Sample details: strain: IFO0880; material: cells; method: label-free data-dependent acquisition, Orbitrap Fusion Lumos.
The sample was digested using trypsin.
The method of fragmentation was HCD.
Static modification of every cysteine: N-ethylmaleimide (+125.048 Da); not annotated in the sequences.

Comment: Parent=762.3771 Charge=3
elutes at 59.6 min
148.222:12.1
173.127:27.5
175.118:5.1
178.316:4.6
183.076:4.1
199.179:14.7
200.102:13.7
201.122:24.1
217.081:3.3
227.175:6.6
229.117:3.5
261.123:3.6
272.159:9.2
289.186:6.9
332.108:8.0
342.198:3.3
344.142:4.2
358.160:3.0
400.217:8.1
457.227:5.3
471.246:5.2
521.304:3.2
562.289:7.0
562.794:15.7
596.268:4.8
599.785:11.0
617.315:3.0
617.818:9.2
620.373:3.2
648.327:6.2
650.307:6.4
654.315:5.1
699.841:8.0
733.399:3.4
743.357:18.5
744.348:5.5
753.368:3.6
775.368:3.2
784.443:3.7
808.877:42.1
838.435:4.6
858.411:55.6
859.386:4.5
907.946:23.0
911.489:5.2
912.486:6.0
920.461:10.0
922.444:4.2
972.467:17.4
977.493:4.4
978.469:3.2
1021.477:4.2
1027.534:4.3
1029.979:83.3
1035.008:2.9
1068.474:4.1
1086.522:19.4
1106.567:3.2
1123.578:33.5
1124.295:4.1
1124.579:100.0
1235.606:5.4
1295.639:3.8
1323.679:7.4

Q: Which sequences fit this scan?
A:
1. ILDEVVMSVTPPRHDEYER 0.99

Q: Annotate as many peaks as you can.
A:
- VT-CO internal, 173.13
- y1+, 175.12
- a2+, 199.18
- VT internal, 201.12
- b2+, 227.18
- LD internal, 229.12
- b3+, 342.20
- DEV internal, 344.14
- LDE internal, 358.16
- LDEV internal, 457.23
- b4+, 471.25
- y4+, 596.27
- y9++, 599.79
- y10++, 650.31
- y11++, 699.84
- y12++, 743.36
- y13++, 808.88
- y14++, 858.41
- y15++, 907.95
- y16++, 972.47
- y17++, 1029.98
- y18++, 1086.52

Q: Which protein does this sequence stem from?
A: DNA-directed RNA polymerases I and III subunit RPAC1 (FGENESH: predicted gene_13.171, A0A0K3CPU6, Rhodotorula toruloides), residues 749 to 767 (other genes whose proteins hold it: 1).

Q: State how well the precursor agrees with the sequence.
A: -2.8 ppm, based on a calculated m/z of 762.3792.

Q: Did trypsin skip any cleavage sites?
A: 1 missed: after R13.

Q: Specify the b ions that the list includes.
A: b2, b3 and b4.